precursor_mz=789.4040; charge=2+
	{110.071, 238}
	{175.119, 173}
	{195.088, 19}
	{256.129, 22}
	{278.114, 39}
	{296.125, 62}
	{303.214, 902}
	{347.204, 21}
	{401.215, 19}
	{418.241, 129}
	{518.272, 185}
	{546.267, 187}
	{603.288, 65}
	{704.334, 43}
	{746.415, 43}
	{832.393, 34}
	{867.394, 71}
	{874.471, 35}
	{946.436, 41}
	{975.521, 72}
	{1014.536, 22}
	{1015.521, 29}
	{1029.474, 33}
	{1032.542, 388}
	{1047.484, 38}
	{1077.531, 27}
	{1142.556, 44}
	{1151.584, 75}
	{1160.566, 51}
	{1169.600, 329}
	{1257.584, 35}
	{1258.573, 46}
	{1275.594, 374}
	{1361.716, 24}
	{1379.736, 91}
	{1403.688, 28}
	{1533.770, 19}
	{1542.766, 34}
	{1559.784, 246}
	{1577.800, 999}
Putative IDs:
1. ESPLHGTQNTIN[-17.0265]KR - 40%
Annotated peaks: 175.12 y1 +R, 303.21 y2 +K, 1014.54 y9, 1151.58 y10 +H, 1361.72 y12 +PL, 1275.59 b12, 1403.69 b13 +K, 296.13 b3-H2O, 546.27 b5-H2O, 603.29 b6-H2O, 704.33 b7-H2O, 832.39 b8-H2O, 946.44 b9-H2O, 1047.48 b10-H2O, 1160.57 b11-H2O, 1257.58 b12-H2O, 1258.57 b12-NH3, 1577.80 precursor, 195.09 internal HG, 110.07 immonium H

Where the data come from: Source organism: Homo sapiens. Conditions of this sample: strain: HEK293T; material: cell lysate pulldown; extract: neutravidin affinity pulldown. Enzyme: trypsin. Instrument of acquisition: Orbitrap Exploris 480. The software merged each recognised isotope cluster into one peak at charge 1.